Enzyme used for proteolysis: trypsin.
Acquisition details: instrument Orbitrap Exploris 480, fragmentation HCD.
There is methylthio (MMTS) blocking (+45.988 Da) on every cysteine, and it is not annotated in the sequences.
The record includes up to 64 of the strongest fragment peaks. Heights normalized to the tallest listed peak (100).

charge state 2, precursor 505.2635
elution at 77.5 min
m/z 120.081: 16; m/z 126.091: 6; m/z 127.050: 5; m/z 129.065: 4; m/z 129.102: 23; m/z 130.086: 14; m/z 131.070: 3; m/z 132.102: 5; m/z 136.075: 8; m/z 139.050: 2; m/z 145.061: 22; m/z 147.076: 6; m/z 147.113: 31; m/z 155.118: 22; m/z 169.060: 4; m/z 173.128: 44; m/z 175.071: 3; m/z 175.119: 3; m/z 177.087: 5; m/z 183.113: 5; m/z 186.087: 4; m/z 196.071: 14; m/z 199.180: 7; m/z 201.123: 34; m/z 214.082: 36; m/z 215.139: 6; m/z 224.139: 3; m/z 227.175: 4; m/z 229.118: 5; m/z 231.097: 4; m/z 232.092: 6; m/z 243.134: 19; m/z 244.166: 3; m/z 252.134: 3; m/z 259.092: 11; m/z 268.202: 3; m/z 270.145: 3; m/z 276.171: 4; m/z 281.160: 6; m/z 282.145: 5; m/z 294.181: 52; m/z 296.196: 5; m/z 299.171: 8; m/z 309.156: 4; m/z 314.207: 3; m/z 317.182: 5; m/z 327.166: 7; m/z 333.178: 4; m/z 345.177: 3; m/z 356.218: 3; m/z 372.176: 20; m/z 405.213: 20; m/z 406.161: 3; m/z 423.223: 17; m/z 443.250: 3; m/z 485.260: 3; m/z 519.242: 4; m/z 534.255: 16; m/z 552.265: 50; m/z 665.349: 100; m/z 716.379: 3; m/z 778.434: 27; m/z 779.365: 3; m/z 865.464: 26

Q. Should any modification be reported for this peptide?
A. No reportable modification.

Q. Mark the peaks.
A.
immonium F: 120.081
b2-H2O+: 127.050
y1-H2O+: 129.102
y1-NH3+: 130.086
b2+: 145.061
int(SS-CO): 147.076
y1+: 147.113
int(SL-CO): 173.128
int(SS): 175.071
int(SL-H2O): 183.113
int(LL-CO): 199.180
int(SL): 201.123
b3-H2O+: 214.082
int(LE-CO): 215.139
int(LL): 227.175
int(EE-CO): 231.097
b3+: 232.092
int(LE): 243.134
int(EE): 259.092
y2-H2O+: 276.171
y2+: 294.181
int(SLL-H2O): 296.196
int(SLL): 314.207
a4+: 317.182
b4-H2O+: 327.166
y5++: 333.178
b4+: 345.177
int(LLE): 356.218
int(LEE): 372.176
y3-H2O+: 405.213
int(EEF): 406.161
y3+: 423.223
int(SLLE): 443.250
int(LLEE): 485.260
int(LEEF): 519.242
y4-H2O+: 534.255
y4+: 552.265
y5+: 665.349
y6+: 778.434
y7+: 865.464

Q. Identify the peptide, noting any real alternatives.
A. GSSLLEEFK
Certainty: 99%
Alternative assignments: none in contention

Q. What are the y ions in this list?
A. y1, y2, y3, y4, y5, y6 and y7.

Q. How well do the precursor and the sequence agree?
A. The calculated value is m/z 505.2637, and the resulting error is -0.3 ppm.